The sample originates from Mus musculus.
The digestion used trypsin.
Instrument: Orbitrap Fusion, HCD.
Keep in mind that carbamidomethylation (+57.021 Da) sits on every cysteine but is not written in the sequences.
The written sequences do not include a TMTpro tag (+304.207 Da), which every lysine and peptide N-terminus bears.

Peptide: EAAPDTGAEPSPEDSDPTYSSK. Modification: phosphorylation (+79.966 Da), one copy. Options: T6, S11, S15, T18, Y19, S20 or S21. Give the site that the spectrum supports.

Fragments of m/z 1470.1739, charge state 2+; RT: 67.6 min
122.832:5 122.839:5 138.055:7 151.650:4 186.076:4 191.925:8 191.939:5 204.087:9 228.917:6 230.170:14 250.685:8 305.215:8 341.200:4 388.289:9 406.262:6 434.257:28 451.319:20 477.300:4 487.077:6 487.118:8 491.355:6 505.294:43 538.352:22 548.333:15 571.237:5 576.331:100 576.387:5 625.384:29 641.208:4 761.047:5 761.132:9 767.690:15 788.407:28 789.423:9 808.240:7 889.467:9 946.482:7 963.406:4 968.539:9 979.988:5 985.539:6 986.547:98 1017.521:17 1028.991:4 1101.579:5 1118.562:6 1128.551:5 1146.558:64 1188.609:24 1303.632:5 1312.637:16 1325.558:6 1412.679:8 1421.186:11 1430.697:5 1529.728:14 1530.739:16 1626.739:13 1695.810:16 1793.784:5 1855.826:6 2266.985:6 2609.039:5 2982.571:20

S11 accounts for y8+ at 1188.609, y9+ at 1303.632 and y11+ at 1529.728, which S15 cannot do. What is seen for b6+ at 889.467, b8+ at 1017.521 and b9+ at 1146.558 fits S11 and does not fit T6. The evidence from y6+ at 986.547, y8+ at 1188.609 and y11+ at 1529.728 fits S11 and not T18. It is on S11, making the peptide EAAPDTGAEPS[Phospho]PEDSDPTYSSK.

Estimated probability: 0.99
Peaks accounted for: 305.215 is whole tag | 406.262 is a1+ | 434.257 is b1+ | 451.319 is y1+ | 477.300 is a2+ | 505.294 is b2+ | 538.352 is y2+ | 548.333 is a3+ | 571.237 is int. PDTGAE | 576.331 is b3+ | 625.384 is y3+ | 788.407 is b5+ | 889.467 is b6+ | 946.482 is b7+ | 968.539 is y6-H2O+ | 986.547 is y6+ | 1017.521 is b8+ | 1101.579 is y7+ | 1118.562 is a9+ | 1128.551 is b9-H2O+ | 1146.558 is b9+ | 1188.609 is y8+ | 1303.632 is y9+ | 1312.637 is b11-H3PO4+ | 1421.186 is p-H3PO4++ | 1529.728 is y11+ | 1530.739 is y11+ iso1 | 1695.810 is y13-H3PO4+ | 1793.784 is y13+ | 1855.826 is b16-H3PO4+